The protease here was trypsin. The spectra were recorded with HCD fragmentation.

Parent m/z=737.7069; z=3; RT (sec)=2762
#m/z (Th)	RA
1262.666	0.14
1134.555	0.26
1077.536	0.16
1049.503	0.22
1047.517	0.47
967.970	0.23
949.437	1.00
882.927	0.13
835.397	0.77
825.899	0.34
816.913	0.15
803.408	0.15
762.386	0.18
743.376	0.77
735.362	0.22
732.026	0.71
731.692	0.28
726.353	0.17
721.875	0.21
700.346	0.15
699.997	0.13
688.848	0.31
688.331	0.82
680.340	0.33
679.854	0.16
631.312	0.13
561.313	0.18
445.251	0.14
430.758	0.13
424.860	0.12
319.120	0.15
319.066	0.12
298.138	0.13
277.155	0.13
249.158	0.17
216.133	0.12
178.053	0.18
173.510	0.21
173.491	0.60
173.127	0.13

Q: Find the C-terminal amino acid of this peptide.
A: Arginine [R].

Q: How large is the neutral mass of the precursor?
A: By the relation M = (m/z − 1.00728) × 3, M is 2210.099 Da.

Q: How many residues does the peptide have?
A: 20 residues in total.

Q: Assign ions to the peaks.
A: 445.251 y_4, 631.312 y_6 +GE, 688.331 y_7 +G, 835.397 y_8 +F, 949.437 y_9 +N, 1077.536 y_10 +K, 825.899 y_16^2, 967.970 y_18^2 +QR, 1049.503 y_19^2 +Y, 277.155 b_2 +IY, 561.313 b_4 +QR, 1047.517 b_9, 1134.555 b_10 +S, 1262.666 b_11 +K, 688.848 b_12^2 +N, 762.386 b_13^2 +F, 816.913 y_16-H2O^2, 679.854 b_12-H2O^2, 680.340 b_12-NH3^2, 249.158 a_2, 731.692 p-H2O^3, 732.026 p-NH3^3, 216.133 int SK

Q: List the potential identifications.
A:
#1 IYQRPFGGQSKNFGGEQAAR, probability 99%

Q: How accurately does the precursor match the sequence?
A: The calculated m/z comes out at 737.7066, for an error of +0.3 ppm.

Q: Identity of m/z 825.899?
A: The ion y_16^2 gives the peak at m/z 825.899; it corresponds to the last 16 residues (PFGGQSKNFGGEQAAR), charge 2+.

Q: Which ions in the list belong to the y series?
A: y4, y6, y7, y8, y9, y10, y16, y18 and y19.

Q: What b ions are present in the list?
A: b2, b4, b9, b10, b11, b12 and b13.